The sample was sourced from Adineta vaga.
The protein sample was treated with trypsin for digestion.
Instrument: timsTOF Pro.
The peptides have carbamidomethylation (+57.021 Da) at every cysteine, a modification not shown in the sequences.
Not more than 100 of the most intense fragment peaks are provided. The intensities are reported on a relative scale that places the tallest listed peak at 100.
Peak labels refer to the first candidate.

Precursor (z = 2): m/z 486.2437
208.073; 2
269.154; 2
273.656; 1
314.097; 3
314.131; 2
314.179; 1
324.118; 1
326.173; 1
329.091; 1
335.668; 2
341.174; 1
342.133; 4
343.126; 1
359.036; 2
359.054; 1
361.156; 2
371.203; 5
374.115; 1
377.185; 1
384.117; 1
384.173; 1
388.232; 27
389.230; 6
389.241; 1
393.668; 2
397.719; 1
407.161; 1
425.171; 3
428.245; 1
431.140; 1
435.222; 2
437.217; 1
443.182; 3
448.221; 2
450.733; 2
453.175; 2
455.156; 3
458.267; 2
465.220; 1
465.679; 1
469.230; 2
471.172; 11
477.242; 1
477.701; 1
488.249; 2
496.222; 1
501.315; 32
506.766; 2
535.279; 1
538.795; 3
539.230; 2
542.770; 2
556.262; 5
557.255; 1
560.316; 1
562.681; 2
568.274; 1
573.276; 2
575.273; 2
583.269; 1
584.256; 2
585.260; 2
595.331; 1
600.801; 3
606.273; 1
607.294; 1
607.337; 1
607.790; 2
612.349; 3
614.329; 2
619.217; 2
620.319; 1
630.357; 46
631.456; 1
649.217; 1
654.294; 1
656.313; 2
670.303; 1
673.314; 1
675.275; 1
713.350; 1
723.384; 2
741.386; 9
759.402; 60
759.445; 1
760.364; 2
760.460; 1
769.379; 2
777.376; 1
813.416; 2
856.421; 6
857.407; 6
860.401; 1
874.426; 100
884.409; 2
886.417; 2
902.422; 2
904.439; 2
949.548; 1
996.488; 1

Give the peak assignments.
388.232 -> y4, 501.315 -> y5 +I, 630.357 -> y6 +E, 759.402 -> y7 +E, 874.426 -> y8 +D, 342.133 -> b3 +PDE, 471.172 -> b4 +E, 584.256 -> b5 +I, 314.179 -> y3-NH3, 371.203 -> y4-NH3, 612.349 -> y6-H2O, 741.386 -> y7-H2O, 856.421 -> y8-H2O, 857.407 -> y8-NH3, 324.118 -> b3-H2O, 314.131 -> a3, 556.262 -> a5, 477.242 -> precursor-H2O^2

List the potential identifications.
PDEEIGGVR (0.99)

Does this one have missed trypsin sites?
No missed sites.

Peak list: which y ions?
y4, y5, y6, y7 and y8.

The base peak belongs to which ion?
At m/z 874.426: y8, corresponding to the last 8 residues (DEEIGGVR), charge 1+.

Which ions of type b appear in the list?
b3, b4 and b5.